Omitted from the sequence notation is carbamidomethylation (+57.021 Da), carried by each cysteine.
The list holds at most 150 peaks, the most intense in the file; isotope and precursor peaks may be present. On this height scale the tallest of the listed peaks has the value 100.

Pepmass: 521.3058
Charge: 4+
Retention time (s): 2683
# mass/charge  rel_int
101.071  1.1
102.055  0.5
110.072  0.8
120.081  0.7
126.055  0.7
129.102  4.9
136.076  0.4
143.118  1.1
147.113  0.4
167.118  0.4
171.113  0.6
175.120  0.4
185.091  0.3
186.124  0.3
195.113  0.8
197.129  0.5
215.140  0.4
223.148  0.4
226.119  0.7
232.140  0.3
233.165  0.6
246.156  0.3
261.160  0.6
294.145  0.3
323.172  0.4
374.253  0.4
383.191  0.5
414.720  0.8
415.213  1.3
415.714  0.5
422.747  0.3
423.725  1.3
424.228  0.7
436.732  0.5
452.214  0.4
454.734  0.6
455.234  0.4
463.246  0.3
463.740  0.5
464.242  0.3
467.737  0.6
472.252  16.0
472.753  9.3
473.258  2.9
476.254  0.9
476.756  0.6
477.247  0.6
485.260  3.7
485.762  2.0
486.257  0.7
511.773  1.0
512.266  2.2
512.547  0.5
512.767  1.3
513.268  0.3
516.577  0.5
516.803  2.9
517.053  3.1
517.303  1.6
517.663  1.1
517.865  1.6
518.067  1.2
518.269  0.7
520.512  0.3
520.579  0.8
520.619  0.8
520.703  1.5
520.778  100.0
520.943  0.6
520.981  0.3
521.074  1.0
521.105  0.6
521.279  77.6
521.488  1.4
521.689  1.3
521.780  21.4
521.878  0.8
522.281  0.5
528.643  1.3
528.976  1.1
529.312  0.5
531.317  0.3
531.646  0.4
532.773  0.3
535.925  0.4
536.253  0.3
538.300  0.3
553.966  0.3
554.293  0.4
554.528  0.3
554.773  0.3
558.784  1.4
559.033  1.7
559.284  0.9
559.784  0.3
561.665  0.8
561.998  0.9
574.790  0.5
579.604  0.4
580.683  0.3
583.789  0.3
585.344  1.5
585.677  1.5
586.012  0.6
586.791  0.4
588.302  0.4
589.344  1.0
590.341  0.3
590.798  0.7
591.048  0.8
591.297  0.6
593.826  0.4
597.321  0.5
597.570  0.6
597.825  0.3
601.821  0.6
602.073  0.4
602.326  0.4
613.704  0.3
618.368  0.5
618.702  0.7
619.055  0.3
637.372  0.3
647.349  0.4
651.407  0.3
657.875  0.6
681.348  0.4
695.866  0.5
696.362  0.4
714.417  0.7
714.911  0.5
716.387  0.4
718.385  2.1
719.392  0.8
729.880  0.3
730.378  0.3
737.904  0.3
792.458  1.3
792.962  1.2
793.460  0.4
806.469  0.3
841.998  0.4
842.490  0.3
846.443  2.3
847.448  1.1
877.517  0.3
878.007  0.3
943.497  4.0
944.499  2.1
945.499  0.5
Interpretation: QTVAVGVIKNVEKKDPTGAK
Estimated probability: 99%
PTMs: none
Calculated mass: 2081.1845 Da
Mass error: +4.6 ppm
Intensity explained: 9%
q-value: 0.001
Neutral mass: 2081.194 Da
Peak annotations: {"101.07": "a1", "102.06": "imm. E", "129.10": "y1-H2O", "147.11": "y1", "383.19": "b4-NH3", "422.75": "y8²⁺", "516.80": "parent-H2O⁴⁺", "517.05": "parent-NH3⁴⁺", "517.30": "parent-NH3⁴⁺ iso1", "528.64": "y15³⁺", "528.98": "y15³⁺ iso1", "529.31": "y15³⁺ iso2", "538.30": "b6-H2O", "561.67": "y16³⁺", "562.00": "y16³⁺ iso1", "585.34": "y17³⁺", "585.68": "y17³⁺ iso1", "586.01": "y17³⁺ iso2", "588.30": "y6", "593.83": "y11²⁺", "618.37": "y18³⁺", "618.70": "y18³⁺ iso1", "637.37": "b7-H2O", "657.88": "y12²⁺", "714.42": "y13²⁺", "716.39": "y7", "792.46": "y15²⁺", "792.96": "y15²⁺ iso1", "793.46": "y15²⁺ iso2", "842.00": "y16²⁺", "877.52": "y17²⁺"}

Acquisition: Recorded for this sample: material: tempeh; extract: SDS lysate, S-Trap tryptic peptides. Digest: trypsin. Acquired on Orbitrap Exploris 480 with HCD.